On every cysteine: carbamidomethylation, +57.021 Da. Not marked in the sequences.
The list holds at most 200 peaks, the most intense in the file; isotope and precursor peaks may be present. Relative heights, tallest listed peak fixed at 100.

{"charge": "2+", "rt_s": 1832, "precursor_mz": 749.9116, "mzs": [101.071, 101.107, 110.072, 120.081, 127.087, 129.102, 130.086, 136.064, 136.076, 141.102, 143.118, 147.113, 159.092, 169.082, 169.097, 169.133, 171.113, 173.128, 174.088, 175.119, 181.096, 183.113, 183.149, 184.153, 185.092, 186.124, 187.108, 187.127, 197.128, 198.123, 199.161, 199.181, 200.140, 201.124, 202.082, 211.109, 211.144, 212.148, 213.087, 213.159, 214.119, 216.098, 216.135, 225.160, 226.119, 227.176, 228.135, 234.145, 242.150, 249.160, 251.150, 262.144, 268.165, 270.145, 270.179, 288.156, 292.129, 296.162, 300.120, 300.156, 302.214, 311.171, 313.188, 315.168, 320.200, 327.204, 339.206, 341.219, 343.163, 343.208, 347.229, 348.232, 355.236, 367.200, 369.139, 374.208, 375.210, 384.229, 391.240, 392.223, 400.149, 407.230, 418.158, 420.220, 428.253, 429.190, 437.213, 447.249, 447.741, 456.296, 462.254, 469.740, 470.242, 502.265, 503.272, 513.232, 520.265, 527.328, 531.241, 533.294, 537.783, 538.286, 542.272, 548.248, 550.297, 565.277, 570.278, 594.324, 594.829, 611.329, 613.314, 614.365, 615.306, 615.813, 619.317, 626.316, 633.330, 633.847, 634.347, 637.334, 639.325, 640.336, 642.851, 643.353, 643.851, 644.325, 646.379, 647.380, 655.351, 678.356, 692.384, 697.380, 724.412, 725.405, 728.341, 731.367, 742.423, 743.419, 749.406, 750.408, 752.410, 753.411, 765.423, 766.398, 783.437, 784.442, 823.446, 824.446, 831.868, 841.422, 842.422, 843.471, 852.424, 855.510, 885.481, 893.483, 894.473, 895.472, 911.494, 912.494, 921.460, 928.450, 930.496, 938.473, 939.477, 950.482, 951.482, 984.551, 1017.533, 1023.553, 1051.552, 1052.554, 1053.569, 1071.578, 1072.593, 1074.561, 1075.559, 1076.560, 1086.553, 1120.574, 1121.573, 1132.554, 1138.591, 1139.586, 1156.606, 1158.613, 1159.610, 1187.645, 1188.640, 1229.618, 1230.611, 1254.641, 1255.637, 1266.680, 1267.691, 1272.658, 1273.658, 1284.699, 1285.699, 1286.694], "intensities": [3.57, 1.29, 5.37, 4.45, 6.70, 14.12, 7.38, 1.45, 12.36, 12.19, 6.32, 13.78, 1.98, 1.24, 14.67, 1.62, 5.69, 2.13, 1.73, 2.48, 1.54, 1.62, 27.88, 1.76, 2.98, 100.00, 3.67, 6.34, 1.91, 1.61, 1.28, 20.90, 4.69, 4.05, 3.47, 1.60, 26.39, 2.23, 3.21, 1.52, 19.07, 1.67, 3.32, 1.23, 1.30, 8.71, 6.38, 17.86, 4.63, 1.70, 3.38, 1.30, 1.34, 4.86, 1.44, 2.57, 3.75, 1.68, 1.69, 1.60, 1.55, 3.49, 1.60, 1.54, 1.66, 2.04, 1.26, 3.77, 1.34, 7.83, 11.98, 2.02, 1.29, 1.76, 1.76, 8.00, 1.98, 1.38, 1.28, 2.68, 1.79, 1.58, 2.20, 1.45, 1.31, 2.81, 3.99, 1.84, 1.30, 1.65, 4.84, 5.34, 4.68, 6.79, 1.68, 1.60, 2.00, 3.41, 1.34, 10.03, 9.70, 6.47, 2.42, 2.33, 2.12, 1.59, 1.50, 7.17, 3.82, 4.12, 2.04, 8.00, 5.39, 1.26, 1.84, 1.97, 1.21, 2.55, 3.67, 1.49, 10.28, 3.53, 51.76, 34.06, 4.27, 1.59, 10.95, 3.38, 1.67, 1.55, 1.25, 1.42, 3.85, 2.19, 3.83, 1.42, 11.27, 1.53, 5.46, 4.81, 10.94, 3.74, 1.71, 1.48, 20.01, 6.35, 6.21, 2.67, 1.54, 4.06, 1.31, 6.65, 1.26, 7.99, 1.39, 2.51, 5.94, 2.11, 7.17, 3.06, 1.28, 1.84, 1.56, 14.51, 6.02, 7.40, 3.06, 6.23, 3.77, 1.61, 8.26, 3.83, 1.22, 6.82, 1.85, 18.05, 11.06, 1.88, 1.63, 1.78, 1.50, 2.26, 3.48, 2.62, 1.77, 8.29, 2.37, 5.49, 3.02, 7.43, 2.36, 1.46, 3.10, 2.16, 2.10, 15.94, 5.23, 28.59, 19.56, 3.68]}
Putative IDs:
1. IINSSEIQSAIRPA [near certain, 99%]
Formula: C64H111N19O22
Bonds covered: 11 of 13
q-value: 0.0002
Measured neutral mass: 1497.809 Da
Order not fixed by the main ion series: P13-A14
Ions assigned: y_2 187.108, y_3 343.208, y_4 456.296, y_5 527.328, y_6 614.365, y_7 742.423, y_8 855.510, y_9 984.551, y_10 1071.578, y_11 1158.613, y_12 1272.658, b_2 227.176, b_3 341.219, b_4 428.253, b_6 644.325, b_8 885.481, y_2-H2O 169.097, y_7-H2O 724.412, y_7-NH3 725.405, y_12-H2O 1254.641, y_12-NH3 1255.637, b_6-H2O 626.316, a_2 199.181, immonium Q 101.071, y_11 iso1 1159.610, y_12 iso1 1273.658

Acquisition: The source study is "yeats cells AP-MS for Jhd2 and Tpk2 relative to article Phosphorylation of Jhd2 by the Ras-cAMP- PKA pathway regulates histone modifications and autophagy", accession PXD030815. The sample was sourced from Saccharomyces cerevisiae. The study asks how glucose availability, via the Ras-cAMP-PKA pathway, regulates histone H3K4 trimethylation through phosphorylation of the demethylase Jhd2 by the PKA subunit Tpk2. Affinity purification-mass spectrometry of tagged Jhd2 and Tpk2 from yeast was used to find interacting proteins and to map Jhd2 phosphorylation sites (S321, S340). Sample details: material: affinity-purified protein complexes from cell lysate; medium: YPD rich medium; time: grown to OD600 1.0; extract: anti-FLAG or IgG bead affinity purification, on-bead trypsin digest. Digestion: trypsin. Which instrument and fragmentation? Q Exactive HF and HCD.